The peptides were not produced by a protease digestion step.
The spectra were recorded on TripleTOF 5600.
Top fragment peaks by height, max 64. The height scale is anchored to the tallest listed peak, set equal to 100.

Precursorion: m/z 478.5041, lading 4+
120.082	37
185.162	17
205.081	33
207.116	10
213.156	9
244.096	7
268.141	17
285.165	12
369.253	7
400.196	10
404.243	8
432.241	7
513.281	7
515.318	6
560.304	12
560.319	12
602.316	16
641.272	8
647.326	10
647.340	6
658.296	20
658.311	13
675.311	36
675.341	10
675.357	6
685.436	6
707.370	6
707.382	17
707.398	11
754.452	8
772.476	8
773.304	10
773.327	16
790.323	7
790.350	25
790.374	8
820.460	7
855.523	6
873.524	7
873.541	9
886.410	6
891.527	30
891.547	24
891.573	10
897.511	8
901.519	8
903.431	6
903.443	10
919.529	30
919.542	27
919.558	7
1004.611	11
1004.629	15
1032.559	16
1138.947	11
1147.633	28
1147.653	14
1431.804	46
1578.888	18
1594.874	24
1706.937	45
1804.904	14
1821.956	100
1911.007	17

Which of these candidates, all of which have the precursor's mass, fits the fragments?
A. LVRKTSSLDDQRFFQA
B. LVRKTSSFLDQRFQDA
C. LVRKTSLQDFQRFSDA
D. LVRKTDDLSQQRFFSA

B: LVRKTSSFLDQRFQDA.

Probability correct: 99%
Annotation: F immonium = 120.082 | a2 = 185.162 | y2 = 205.081 | b2 = 213.156 | internal DQR = 400.196 | internal LDQR = 513.281 | b6 = 685.436 | b12-H2O++ = 707.398 | b7-H2O = 754.452 | b7 = 772.476 | a8 = 891.547 | b8-H2O = 901.519 | b8 = 919.542 | b10 = 1147.653 | b12 = 1431.804 | b13 = 1578.888 | b14 = 1706.937 | b15-NH3 = 1804.904 | b15 = 1821.956 | prec = 1911.007